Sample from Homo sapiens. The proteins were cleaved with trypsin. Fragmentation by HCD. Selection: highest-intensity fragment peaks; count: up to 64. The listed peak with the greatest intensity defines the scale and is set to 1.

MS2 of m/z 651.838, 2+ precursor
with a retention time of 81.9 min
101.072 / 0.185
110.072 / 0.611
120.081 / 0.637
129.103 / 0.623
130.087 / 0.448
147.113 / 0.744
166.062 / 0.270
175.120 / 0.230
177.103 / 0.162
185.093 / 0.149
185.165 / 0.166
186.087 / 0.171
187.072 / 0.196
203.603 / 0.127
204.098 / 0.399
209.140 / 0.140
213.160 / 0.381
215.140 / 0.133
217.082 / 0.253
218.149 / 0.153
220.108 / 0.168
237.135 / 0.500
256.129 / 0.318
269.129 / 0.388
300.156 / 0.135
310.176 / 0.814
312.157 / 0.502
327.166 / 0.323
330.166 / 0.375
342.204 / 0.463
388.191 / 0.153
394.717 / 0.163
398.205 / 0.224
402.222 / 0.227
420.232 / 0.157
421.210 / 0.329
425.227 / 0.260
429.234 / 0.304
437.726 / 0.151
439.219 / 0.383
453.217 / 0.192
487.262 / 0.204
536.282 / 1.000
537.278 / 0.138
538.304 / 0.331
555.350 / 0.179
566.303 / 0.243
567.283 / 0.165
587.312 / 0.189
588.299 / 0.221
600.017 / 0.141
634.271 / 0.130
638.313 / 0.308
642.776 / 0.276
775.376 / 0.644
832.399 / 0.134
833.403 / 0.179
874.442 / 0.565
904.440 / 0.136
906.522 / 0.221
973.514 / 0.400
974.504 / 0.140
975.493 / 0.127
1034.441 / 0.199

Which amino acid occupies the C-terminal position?
Lysine (K)

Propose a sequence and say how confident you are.
DTIVVHAGESFK
Confidence: high, 99%

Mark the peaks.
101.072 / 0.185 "none"
110.072 / 0.611 "imm. H"
120.081 / 0.637 "imm. F"
129.103 / 0.623 "y1-18"
130.087 / 0.448 "y1-17"
147.113 / 0.744 "y1"
166.062 / 0.270 "none"
175.120 / 0.230 "none"
177.103 / 0.162 "none"
185.093 / 0.149 "none"
185.165 / 0.166 "none"
186.087 / 0.171 "none"
187.072 / 0.196 "none"
203.603 / 0.127 "none"
204.098 / 0.399 "none"
209.140 / 0.140 "none"
213.160 / 0.381 "none"
215.140 / 0.133 "none"
217.082 / 0.253 "b2"
218.149 / 0.153 "none"
220.108 / 0.168 "none"
237.135 / 0.500 "none"
256.129 / 0.318 "none"
269.129 / 0.388 "none"
300.156 / 0.135 "none"
310.176 / 0.814 "none"
312.157 / 0.502 "b3-18"
327.166 / 0.323 "none"
330.166 / 0.375 "b3"
342.204 / 0.463 "none"
388.191 / 0.153 "y7^2"
394.717 / 0.163 "none"
398.205 / 0.224 "none"
402.222 / 0.227 "none"
420.232 / 0.157 "none"
421.210 / 0.329 "none"
425.227 / 0.260 "none"
429.234 / 0.304 "b4"
437.726 / 0.151 "y8^2"
439.219 / 0.383 "none"
453.217 / 0.192 "none"
487.262 / 0.204 "y9^2"
536.282 / 1.000 "none"
537.278 / 0.138 "none"
538.304 / 0.331 "none"
555.350 / 0.179 "none"
566.303 / 0.243 "none"
567.283 / 0.165 "y5"
587.312 / 0.189 "none"
588.299 / 0.221 "none"
600.017 / 0.141 "none"
634.271 / 0.130 "none"
638.313 / 0.308 "y6"
642.776 / 0.276 "none"
775.376 / 0.644 "y7"
832.399 / 0.134 "none"
833.403 / 0.179 "none"
874.442 / 0.565 "y8"
904.440 / 0.136 "none"
906.522 / 0.221 "none"
973.514 / 0.400 "y9"
974.504 / 0.140 "none"
975.493 / 0.127 "none"
1034.441 / 0.199 "none"

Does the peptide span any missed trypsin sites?
No missed sites.

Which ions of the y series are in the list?
y1, y5, y6, y7, y8 and y9.